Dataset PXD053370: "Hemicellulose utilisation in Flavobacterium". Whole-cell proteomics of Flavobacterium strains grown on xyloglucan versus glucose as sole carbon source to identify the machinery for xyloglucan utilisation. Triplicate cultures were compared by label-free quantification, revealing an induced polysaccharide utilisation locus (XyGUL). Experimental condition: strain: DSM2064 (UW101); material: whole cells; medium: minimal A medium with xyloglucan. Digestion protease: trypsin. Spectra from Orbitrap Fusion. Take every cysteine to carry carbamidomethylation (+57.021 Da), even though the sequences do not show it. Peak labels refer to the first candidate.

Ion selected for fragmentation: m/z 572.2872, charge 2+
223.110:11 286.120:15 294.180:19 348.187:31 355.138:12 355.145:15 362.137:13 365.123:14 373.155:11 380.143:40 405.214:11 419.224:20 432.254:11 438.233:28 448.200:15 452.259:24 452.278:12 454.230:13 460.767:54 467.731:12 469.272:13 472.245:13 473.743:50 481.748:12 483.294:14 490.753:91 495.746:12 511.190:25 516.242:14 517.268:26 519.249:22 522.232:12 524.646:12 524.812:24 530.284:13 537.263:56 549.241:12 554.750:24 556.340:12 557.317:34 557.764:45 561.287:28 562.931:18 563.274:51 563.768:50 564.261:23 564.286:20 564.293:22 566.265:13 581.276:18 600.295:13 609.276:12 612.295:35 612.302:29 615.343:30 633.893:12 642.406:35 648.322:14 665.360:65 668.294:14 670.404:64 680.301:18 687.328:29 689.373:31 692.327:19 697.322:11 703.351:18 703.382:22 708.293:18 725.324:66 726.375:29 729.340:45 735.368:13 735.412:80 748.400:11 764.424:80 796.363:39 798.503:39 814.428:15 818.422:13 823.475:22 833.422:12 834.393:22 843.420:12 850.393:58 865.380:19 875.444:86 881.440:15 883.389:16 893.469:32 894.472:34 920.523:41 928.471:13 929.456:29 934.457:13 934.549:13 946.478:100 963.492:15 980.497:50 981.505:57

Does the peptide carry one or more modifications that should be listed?
Modifications to report: none.

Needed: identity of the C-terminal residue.
Lysine [K].

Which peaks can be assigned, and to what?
{"y2": 294.18, "y4": 537.26, "y5": 665.36, "y6": 764.42, "y7": 893.47, "y8": 980.50, "y8²⁺": 490.75, "b3": 380.14, "b7": 850.39, "y3-H2O": 405.21, "y4-H2O": 519.25, "y7-H2O²⁺": 438.23, "y8-H2O²⁺": 481.75, "precursor-H2O²⁺": 563.27, "precursor-NH3²⁺": 563.77, "y7 iso1": 894.47, "y8 iso1": 981.51}

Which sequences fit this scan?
{"YSEVKNEFK": 0.99}

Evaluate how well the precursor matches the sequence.
The theoretical m/z is 572.2877, which gives an error of -0.8 ppm.

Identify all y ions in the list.
y2, y4, y5, y6, y7 and y8.

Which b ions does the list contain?
b3 and b7.

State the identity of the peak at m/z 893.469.
Identity of m/z 893.469: y7 - the last 7 residues (EVKNEFK), charge 1+.